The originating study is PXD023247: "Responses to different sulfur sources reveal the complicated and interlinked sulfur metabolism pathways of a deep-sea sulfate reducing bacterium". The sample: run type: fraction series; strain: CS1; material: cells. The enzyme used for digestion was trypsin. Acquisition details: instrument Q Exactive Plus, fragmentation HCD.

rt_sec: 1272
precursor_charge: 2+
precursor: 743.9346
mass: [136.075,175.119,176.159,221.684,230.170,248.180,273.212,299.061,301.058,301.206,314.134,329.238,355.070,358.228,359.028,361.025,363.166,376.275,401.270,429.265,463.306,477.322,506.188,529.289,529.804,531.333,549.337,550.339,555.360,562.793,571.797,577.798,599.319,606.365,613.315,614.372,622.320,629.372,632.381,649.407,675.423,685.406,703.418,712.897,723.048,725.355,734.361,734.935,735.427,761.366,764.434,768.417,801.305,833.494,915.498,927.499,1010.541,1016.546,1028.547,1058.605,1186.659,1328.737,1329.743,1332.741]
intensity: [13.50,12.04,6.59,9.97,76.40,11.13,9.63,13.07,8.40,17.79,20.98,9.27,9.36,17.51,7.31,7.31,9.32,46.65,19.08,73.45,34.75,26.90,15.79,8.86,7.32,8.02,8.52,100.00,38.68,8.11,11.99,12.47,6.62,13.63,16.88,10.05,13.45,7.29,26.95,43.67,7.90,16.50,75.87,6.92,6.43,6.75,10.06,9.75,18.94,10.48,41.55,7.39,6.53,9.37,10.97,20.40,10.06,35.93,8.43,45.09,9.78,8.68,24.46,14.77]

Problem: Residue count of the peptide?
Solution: Length: 10 residues.

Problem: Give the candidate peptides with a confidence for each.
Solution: {"(tmt)-AGAPQNLETK(tmt)": "high, 99%"}

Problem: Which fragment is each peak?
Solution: {"whole tag": 230.17, "a1": 273.21, "b1": 301.21, "b2": 358.23, "y1": 376.28, "a3": 401.27, "b3": 429.27, "y2": 477.32, "y7²⁺": 529.80, "y3": 606.37, "precursor-H2O²⁺": 734.94, "precursor-NH3²⁺": 735.43, "b6": 768.42, "y5": 833.49, "b8": 1010.54, "y7": 1058.61, "y9": 1186.66}

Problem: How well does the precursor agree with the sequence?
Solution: The theoretical value, m/z 743.9351, yields a relative error of -0.7 ppm.

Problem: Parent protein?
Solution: Sodium:proton antiporter (DQK91_11815, A0A6P1ZIR1), residues 162 to 171.